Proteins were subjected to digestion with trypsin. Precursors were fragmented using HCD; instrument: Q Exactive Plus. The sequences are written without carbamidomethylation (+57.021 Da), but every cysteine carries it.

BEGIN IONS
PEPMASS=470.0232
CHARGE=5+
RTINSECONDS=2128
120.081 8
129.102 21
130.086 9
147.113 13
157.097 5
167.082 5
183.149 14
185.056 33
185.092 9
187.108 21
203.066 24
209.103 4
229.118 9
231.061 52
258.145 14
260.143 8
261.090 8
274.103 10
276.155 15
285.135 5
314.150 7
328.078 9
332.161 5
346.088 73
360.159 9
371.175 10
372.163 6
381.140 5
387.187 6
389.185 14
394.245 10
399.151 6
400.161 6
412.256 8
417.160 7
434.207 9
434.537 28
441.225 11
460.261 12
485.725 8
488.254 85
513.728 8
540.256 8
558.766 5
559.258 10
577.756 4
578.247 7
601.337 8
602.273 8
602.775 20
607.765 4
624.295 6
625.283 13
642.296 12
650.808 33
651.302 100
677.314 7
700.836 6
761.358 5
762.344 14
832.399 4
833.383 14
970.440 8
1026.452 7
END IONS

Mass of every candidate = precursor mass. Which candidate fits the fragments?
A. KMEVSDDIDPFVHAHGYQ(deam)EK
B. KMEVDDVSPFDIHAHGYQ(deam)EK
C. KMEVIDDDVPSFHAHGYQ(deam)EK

Option: C; peptide: KMEVIDDDVPSFHAHGYQ(deam)EK. In terms of matched b and y ions, the counts are 10 for A, 10 for B and 16 for C.

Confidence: 85%
Peak assignments: 120.081 Imm-F; 129.102 y1-H2O; 130.086 y1-NH3; 147.113 y1; 157.097 internal PS-CO; 167.082 internal PS-H2O; 185.092 internal PS; 203.066 internal DD-CO; 209.103 internal HA; 229.118 internal EV; 231.061 internal DD; 258.145 y2-H2O; 260.143 b2; 261.090 internal ME; 276.155 y2; 285.135 internal FH; 314.150 internal PSF-H2O; 332.161 internal PSF; 346.088 internal DDD; 360.159 internal MEV; 371.175 b3-H2O; 372.163 b3-NH3; 387.187 y3-H2O; 389.185 b3; 434.537 y11+++; 460.261 a4; 485.725 y8++; 488.254 b4; 540.256 internal PSFHA; 559.258 y9++; 601.337 b5; 602.775 y10++; 625.283 y5; 642.296 y11-H2O++; 651.302 y11++; 677.314 internal PSFHAH; 700.836 y12++; 762.344 y6; 833.383 y7; 970.440 y8